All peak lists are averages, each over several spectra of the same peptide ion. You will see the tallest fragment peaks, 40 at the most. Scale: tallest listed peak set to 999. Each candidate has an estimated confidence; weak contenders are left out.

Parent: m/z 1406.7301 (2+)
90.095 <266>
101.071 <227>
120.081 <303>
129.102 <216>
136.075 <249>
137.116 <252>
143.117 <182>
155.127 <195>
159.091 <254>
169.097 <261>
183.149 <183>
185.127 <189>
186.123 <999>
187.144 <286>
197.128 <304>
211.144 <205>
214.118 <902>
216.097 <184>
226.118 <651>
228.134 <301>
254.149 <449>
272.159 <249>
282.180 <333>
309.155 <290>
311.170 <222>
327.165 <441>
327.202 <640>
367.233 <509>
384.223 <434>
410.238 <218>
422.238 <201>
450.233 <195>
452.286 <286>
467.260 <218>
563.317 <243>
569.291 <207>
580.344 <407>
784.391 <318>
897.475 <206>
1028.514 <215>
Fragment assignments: 155.13 [y1 +K[Label:13C(6)15N(2)]] | 784.39 [y7] | 897.48 [y8 +L] | 1028.51 [y9 +M] | 214.12 [b2 +NV] | 327.20 [b3 +L] | 384.22 [b4 +G] | 137.12 [y1-H2O] | 580.34 [b6-H2O] | 186.12 [a2] | 254.15 [internal-GLT-H2O] | 272.16 [internal-GLT] | 309.16 [internal-PQT-H2O] | 327.17 [internal-PQT] | 569.29 [internal-PQTLE] | 101.07 [imm. Q] | 136.08 [imm. Y]
Peptide: NVLGLTLPQTLEQYDVMLTQDDAVK[Label:13C(6)15N(2)]
Est. probability: 90%
Mods: a heavy SILAC label on K25; Theoretical neutral mass: 2811.4456 Da; Intensity explained: 52%; Bond coverage: 7 of 24; Protein: Dihydroxy-acid dehydratase (ilvD, P05791); Protein's organism: Escherichia coli; Order not fixed by the main ion series: N1-V2, L5-V16, T19-V24

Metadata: Sample source (organism): Escherichia coli. Fragmented using HCD.